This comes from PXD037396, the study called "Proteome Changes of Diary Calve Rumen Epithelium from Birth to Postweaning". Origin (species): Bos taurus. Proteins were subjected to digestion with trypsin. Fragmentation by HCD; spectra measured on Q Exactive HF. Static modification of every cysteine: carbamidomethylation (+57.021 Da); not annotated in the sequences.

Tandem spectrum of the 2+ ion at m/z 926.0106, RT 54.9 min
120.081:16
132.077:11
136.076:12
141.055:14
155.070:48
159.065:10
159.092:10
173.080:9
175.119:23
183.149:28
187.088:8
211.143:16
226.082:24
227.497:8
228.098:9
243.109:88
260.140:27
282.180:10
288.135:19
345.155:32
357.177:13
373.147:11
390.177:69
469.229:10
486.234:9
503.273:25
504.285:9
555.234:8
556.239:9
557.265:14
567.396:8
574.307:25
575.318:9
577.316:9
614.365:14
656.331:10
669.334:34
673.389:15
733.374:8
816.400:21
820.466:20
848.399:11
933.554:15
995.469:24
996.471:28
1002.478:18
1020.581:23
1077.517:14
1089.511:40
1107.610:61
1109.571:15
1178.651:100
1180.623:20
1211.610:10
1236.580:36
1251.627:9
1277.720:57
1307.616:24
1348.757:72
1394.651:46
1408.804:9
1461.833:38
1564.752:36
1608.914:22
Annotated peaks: imm(F) 120.081; y1 175.119; b2-NH3 226.082; b2 243.109; b3-NH3 373.147; b3 390.177; b4-NH3 486.234; y7 820.466; y8 933.554; y9 1020.581; y10 1107.610; y11 1178.651; y12 1277.720; y13 1348.757; y14 1461.833; y15 1608.914
Suggested sequence: NQFLAVASSLFVASQLR, probability 99%
Molecular formula: C84H135N23O24 | Monoisotopic mass: 1850.0050 Da | Precursor error: +0.9 ppm | Explained intensity: 43% | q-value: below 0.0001 | Protein match: Propionyl-CoA carboxylase alpha chain, mitochondrial (PCCA, A0A3Q1LYL5) | Neutral mass: 1850.007 Da
Likely interfering peptide: TWGLSAFSWFPYYAR/2 at m/z 926.45, with b2 288.135; b3 345.155; y5 669.334; y6 816.400; y7 1002.478; y8 1089.511; y9 1236.580; y10 1307.616; y11 1394.651; y13 1564.752